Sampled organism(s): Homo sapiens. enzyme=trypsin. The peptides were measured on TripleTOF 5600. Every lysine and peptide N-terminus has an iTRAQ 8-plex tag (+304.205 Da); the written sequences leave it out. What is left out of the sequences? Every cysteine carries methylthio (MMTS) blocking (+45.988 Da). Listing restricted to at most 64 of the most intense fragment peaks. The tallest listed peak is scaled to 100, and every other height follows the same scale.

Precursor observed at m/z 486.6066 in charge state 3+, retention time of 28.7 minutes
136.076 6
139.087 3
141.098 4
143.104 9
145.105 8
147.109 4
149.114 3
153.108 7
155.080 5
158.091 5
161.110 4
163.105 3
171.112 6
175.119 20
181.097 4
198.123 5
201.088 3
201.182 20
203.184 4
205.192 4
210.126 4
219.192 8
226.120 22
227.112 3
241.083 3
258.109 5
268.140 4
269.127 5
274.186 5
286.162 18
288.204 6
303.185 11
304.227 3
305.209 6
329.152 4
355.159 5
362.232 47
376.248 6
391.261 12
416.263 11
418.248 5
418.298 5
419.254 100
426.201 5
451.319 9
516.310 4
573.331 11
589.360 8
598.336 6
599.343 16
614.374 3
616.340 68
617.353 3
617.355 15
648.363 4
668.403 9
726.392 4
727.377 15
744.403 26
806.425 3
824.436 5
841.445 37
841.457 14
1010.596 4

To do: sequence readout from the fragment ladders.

The neutral mass calculated from the precursor m/z 486.6066 and charge 3+ is 1456.798 Da.

Start at 19.018 (water plus a proton) and follow the y series from the C-terminus:
y1 175.119: +156.101 = R
y3 416.263: +241.144 = a gap that may be L/I + Q (this step gives no order)
y5 616.340: +200.077 = a gap that may be A + E (this step gives no order)
y6 744.403: +128.063 = Q
y7 841.457: +97.054 = P
From the end of the y ladder to the whole peptide (MH+): 616.35 = residues not identified by this step

b ladder from the N-terminus, baseline proton = 1.007:
b1 362.232: +361.225 = G with the terminal +304.21
b2 419.254: +57.022 = G
b3 516.310: +97.056 = P
b4 617.355: +101.045 = T

So far the sequence reads GGPTPQ[200.077][241.144]R, with masses in place of the unread parts.

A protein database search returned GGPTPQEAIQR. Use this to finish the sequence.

200.077 Da is EA, whose residues add up to 200.080.
241.144 Da is IQ, whose residues add up to 241.143.
Peptide mass: 1456.794 Da (calculated).

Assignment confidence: almost certain
Fragment assignments: 175.119 y1, 416.263 y3, 616.340 y5, 744.403 y6, 841.457 y7, 362.232 b1, 419.254 b2, 516.310 b3, 617.355 b4, 158.091 y1-NH3, 598.336 y5-H2O, 726.392 y6-H2O, 727.377 y6-NH3, 824.436 y7-NH3, 599.343 b4-H2O, 391.261 a2, 589.360 a4, 155.080 GP internal, 198.123 PQ-CO internal, 201.088 EA internal, 226.120 PQ internal, 258.109 QE internal, 355.159 PQE internal, 426.201 PQEA internal